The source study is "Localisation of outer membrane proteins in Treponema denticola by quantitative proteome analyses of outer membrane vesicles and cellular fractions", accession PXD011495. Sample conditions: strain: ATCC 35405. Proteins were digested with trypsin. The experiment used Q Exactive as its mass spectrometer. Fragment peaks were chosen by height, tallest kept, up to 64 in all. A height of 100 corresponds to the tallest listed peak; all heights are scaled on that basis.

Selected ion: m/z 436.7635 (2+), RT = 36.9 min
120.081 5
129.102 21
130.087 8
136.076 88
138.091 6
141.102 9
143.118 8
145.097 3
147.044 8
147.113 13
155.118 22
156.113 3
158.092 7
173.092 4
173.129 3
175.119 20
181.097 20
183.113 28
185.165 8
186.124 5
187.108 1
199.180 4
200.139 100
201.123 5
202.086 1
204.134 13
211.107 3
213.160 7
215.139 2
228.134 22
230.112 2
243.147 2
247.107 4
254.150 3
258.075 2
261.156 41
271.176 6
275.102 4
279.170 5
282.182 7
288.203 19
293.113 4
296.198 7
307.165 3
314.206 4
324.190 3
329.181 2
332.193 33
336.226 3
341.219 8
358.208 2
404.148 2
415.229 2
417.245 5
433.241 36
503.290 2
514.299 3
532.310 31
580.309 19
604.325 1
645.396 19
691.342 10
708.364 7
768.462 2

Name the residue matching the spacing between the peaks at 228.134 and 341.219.
Observed 113.085, residue mass 113.084, matched to leucine or isoleucine (L/I).

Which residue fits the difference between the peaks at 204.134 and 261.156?
The two peaks differ by 57.022; this matches glycine (G), residue mass 57.021.

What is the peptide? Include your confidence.
NLIVTAGGK - 99%

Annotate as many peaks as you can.
y1 +K 147.113
y2 +G 204.134
y3 +G 261.156
y4 +A 332.193
y5 +T 433.241
y6 +V 532.310
y7 +I 645.396
b2 +NL 228.134
b3 +I 341.219
y1-H2O 129.102
y1-NH3 130.087
y2-H2O 186.124
y2-NH3 187.108
y3-H2O 243.147
y5-H2O 415.229
y6-H2O 514.299
b2-NH3 211.107
b3-NH3 324.190
a2 200.139
int TA-CO 145.097
int TA 173.092
int VT-CO 173.129
int VT-H2O 183.113
int IV-CO 185.165
int VT 201.123
int IV 213.160
int TAG 230.112
int IVT-H2O 296.198
int IVT 314.206
int VTAG 329.181

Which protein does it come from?
Long-chain-fatty-acid--CoA ligase, putative (TDE_0942, Q73P57), residues 462 to 470.

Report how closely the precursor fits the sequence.
Error in ppm: -0.3 (calculated m/z 436.7636).

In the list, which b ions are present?
b2 and b3.